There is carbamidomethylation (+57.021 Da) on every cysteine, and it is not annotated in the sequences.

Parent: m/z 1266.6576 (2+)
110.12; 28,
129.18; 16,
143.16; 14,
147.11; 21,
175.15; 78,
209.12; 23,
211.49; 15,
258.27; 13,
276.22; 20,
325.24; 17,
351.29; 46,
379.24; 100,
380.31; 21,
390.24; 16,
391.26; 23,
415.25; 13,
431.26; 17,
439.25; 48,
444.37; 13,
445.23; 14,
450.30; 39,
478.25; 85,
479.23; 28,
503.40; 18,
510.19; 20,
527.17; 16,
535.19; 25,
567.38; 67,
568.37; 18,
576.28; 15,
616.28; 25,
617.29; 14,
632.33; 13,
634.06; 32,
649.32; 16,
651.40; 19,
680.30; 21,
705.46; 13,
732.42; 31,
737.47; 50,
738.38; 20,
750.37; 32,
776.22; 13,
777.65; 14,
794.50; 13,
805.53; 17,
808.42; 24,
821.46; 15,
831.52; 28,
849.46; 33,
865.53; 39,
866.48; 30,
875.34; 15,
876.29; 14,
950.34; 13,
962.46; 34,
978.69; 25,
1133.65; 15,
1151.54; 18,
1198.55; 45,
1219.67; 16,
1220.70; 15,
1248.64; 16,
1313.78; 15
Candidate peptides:
- AVAHVGNTVISGLN[Deamidated]GYIGAGIGAYEK (prob. 0.98)
Modified residues: deamidation on N14
Formula: C113H178N30O36
Calculated monoisotopic mass: 2531.3020 Da
Mass error: -0.5 ppm
Matched intensity: 65%
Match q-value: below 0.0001
Protein match: Uncharacterized protein (SPN3US_0053, G5DEE6)
Residues: 397-422
Protein's organism: Salmonella phage
Neutral mass: 2531.301 Da
Matched peaks:
110.12; 28 (immonium H),
129.18; 16 (y1-H2O),
143.16; 14 (a2),
147.11; 21 (y1),
175.15; 78 (?),
209.12; 23 (?),
211.49; 15 (?),
258.27; 13 (?),
276.22; 20 (y2),
325.24; 17 (?),
351.29; 46 (a4),
379.24; 100 (b4),
380.31; 21 (b4 isotope),
390.24; 16 (?),
391.26; 23 (?),
415.25; 13 (?),
431.26; 17 (?),
439.25; 48 (y3),
444.37; 13 (?),
445.23; 14 (?),
450.30; 39 (a5),
478.25; 85 (b5),
479.23; 28 (b5 isotope),
503.40; 18 (?),
510.19; 20 (y4),
527.17; 16 (?),
535.19; 25 (b6),
567.38; 67 (y5),
568.37; 18 (y5 isotope),
576.28; 15 (?),
616.28; 25 (?),
617.29; 14 (?),
632.33; 13 (b7-NH3),
634.06; 32 (?),
649.32; 16 (b7),
651.40; 19 (?),
680.30; 21 (y6),
705.46; 13 (?),
732.42; 31 (b8-H2O),
737.47; 50 (y7),
738.38; 20 (y7 isotope),
750.37; 32 (b8),
776.22; 13 (?),
777.65; 14 (?),
794.50; 13 (?),
805.53; 17 (?),
808.42; 24 (y8),
821.46; 15 (a9),
831.52; 28 (b9-H2O),
849.46; 33 (b9),
865.53; 39 (y9),
866.48; 30 (?),
875.34; 15 (?),
876.29; 14 (?),
950.34; 13 (?),
962.46; 34 (b10),
978.69; 25 (y10),
1133.65; 15 (?),
1151.54; 18 (?),
1198.55; 45 (y12),
1219.67; 16 (b13),
1220.70; 15 (b13 isotope),
1248.64; 16 (?),
1313.78; 15 (y13)

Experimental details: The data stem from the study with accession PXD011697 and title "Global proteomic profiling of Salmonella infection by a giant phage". Sample: Salmonella phage SPN3US. The sample: material: cells; medium: M9CA medium with glucose. Peptides were produced with trypsin as the protease. The measurements were made on Orbitrap Fusion Lumos. Fragment m/z values are accurate only to about 0.5.